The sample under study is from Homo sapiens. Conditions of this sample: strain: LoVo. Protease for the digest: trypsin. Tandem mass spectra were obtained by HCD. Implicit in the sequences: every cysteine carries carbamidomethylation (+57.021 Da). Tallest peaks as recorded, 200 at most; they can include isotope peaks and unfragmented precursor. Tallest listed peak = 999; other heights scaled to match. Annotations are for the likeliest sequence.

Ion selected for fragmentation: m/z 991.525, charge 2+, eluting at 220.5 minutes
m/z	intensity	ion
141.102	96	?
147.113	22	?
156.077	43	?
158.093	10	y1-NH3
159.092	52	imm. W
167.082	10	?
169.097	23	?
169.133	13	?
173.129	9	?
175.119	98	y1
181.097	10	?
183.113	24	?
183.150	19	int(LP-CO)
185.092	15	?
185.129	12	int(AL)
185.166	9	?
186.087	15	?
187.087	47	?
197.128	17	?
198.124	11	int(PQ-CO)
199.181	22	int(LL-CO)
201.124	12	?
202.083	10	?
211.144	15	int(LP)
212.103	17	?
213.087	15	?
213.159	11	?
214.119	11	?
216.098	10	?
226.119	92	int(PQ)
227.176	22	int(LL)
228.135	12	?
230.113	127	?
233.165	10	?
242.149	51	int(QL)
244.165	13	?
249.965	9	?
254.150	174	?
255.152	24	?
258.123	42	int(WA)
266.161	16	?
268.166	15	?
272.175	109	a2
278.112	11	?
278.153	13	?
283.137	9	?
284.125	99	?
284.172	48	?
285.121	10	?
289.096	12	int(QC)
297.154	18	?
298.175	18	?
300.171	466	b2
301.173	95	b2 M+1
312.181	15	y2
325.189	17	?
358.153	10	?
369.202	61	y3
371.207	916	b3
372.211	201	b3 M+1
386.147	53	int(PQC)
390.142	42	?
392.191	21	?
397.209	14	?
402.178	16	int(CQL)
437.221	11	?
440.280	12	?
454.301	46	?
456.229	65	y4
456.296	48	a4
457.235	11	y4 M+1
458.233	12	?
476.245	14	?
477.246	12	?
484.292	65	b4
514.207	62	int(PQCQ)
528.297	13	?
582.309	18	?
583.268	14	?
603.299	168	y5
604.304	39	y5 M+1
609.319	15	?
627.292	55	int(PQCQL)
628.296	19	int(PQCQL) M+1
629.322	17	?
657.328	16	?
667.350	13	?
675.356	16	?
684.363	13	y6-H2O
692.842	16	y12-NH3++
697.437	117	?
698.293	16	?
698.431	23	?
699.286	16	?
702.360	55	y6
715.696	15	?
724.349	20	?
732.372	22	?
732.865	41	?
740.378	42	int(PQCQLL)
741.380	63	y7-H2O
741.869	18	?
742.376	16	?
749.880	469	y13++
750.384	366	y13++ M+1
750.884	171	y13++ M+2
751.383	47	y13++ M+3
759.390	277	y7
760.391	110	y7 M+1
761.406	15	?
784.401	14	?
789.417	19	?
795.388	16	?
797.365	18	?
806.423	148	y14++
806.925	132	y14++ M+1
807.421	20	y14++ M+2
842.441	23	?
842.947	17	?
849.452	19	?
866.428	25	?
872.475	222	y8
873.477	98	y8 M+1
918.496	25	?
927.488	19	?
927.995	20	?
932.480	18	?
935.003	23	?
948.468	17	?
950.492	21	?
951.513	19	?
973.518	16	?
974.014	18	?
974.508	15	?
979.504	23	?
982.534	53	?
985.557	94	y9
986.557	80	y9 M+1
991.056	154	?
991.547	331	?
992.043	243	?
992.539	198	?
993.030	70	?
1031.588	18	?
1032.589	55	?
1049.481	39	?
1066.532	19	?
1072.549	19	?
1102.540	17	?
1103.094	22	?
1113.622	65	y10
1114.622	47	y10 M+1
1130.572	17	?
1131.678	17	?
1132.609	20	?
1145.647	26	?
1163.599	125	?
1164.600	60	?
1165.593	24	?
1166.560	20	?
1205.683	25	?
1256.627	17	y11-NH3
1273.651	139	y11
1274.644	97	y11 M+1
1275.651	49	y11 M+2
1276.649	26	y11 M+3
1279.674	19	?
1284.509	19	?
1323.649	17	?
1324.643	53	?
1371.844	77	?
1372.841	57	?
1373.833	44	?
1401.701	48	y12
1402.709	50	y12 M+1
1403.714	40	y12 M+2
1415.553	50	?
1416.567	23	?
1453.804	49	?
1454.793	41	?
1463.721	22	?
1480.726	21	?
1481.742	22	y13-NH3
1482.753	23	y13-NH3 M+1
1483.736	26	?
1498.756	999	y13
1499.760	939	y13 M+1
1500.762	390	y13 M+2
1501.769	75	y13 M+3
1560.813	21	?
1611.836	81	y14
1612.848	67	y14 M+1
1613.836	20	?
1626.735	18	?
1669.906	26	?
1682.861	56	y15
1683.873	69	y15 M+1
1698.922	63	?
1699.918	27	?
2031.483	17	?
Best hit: LWALPQCQLLGVFSGHR
ID confidence: 99%
Mods: only the fixed ones | Molecular formula: C91H140N26O22S | Calculated mass: 1981.0356 Da | Intensity explained: 66%